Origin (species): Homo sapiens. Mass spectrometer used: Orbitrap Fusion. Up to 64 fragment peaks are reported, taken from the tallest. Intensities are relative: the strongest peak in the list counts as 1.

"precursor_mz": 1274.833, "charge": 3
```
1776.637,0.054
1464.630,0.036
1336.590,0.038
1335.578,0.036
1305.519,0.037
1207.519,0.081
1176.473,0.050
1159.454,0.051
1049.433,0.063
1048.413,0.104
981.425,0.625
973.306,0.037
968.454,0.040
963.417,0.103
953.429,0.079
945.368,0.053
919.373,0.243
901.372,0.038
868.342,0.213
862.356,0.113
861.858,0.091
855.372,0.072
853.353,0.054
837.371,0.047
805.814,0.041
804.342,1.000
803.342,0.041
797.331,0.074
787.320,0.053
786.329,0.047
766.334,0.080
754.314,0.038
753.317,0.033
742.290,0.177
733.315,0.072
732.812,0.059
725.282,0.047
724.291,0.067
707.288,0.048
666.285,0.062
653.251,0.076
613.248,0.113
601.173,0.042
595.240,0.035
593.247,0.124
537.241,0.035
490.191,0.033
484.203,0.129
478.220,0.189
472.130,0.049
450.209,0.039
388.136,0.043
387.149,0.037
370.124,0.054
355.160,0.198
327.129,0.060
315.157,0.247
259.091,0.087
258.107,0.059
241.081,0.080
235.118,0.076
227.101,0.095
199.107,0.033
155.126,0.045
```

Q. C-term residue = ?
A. K, lysine.

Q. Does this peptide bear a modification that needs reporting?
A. Yes, list phosphorylation on S20, carbamidomethylation on C32 and a heavy SILAC label on K33.

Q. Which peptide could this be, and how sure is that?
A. GSAPHSESDLPEQEEEILGS(ph)DDDEQEDPNDYC(cam)K(+8)
Confidence: very high
Alternative assignments: none in contention

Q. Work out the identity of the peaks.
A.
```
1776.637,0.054 [y(15)-H3PO4]
1464.630,0.036 [b(14)]
1336.590,0.038 [b(13)+i]
1335.578,0.036 [b(13)]
1305.519,0.037 [y(10)]
1207.519,0.081 [b(12)]
1176.473,0.050 [y(9)]
1159.454,0.051 [y(9)-NH3]
1049.433,0.063 [y(8)+i]
1048.413,0.104 [y(8)]
981.425,0.625 [b(10)]
973.306,0.037 [unassigned]
968.454,0.040 [unassigned]
963.417,0.103 [b(10)-H2O]
953.429,0.079 [a(10)]
945.368,0.053 [y(16)-H3PO4²⁺]
919.373,0.243 [y(7)]
901.372,0.038 [unassigned]
868.342,0.213 [b(9)]
862.356,0.113 [b(16)²⁺+i]
861.858,0.091 [b(16)²⁺]
855.372,0.072 [unassigned]
853.353,0.054 [b(16)-NH3²⁺]
837.371,0.047 [unassigned]
805.814,0.041 [unassigned]
804.342,1.000 [y(6)]
803.342,0.041 [unassigned]
797.331,0.074 [b(15)²⁺]
787.320,0.053 [y(6)-NH3]
786.329,0.047 [y(6)-H2O]
766.334,0.080 [unassigned]
754.314,0.038 [unassigned]
753.317,0.033 [b(8)]
742.290,0.177 [int(PEQEEE)]
733.315,0.072 [b(14)²⁺+i]
732.812,0.059 [b(14)²⁺]
725.282,0.047 [unassigned]
724.291,0.067 [unassigned]
707.288,0.048 [y(5)]
666.285,0.062 [b(7)]
653.251,0.076 [int(PHSESD)]
613.248,0.113 [int(PEQEE)]
601.173,0.042 [unassigned]
595.240,0.035 [unassigned]
593.247,0.124 [y(4)]
537.241,0.035 [b(6)]
490.191,0.033 [int(PNDY)]
484.203,0.129 [int(PEQE)]
478.220,0.189 [y(3)]
472.130,0.049 [unassigned]
450.209,0.039 [b(5)]
388.136,0.043 [int(EEE)]
387.149,0.037 [int(EQE)]
370.124,0.054 [int(EEE-H2O)]
355.160,0.198 [int(PEQ)]
327.129,0.060 [int(DPN)]
315.157,0.247 [y(2)]
259.091,0.087 [int(EE)]
258.107,0.059 [int(EQ)]
241.081,0.080 [int(EE-H2O)]
235.118,0.076 [int(PH)]
227.101,0.095 [int(PE)]
199.107,0.033 [int(PE-CO)]
155.126,0.045 [y(1)]
```

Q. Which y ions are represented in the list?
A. y1, y2, y3, y4, y5, y6, y7, y8, y9 and y10.

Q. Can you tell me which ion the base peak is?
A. The annotation at m/z 804.342 is y(6), which stands for the last 6 residues (PNDYCK), charge 1+.

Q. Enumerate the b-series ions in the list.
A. b5, b6, b7, b8, b9, b10, b12, b13, b14, b15 and b16.